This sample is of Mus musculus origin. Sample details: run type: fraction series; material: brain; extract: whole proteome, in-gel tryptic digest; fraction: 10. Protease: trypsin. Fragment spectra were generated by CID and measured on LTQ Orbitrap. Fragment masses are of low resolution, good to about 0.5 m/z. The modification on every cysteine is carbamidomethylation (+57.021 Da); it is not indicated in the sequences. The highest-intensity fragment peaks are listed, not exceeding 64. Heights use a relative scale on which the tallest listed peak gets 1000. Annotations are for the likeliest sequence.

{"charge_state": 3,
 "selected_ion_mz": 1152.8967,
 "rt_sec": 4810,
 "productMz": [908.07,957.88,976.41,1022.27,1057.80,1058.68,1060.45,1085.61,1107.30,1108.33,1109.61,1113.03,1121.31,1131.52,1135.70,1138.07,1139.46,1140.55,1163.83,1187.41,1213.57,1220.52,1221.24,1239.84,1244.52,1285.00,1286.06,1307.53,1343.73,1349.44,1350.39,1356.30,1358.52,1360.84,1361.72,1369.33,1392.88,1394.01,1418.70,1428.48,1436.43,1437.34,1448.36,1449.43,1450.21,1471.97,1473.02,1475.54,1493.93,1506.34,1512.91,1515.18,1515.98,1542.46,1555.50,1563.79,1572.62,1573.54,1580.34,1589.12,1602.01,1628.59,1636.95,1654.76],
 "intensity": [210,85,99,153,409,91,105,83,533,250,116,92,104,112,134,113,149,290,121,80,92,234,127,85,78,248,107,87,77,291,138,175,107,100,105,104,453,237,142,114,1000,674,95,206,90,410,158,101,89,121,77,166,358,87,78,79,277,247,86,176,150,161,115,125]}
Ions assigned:
y16^2 908.07
y18^2 +EV 1022.27
y19^2 +A 1057.80
y20^2 +V 1107.30
y21^2 +L 1163.83
y22^2 +L 1220.52
y23^2 +E 1285.00
y24^2 +E 1349.44
y25^2 +S 1392.88
y26^2 +S 1436.43
y27^2 +A 1471.97
y28^2 +S 1515.18
y29^2 +N 1572.62
y30^2 +E 1636.95
b11 1131.52
b12 +L 1244.52
b13 +V 1343.73
b24^2 1239.84
y17^2 or y26^3 957.88
Candidate sequences:
1. LAENSASSEELLVAEVGISDYGDKLNM(ox)ELSEK - 0.90
Chemical formula: C146H238N36O58S
Matched intensity: 44%
Protein match: Endoplasmic reticulum resident protein 29 (Erp29, P57759)
Organism: Mus musculus
Neutral mass: 3455.668 Da
Order not fixed by the main ion series: L1-A2, E15-V16, G17-K24, L25-K32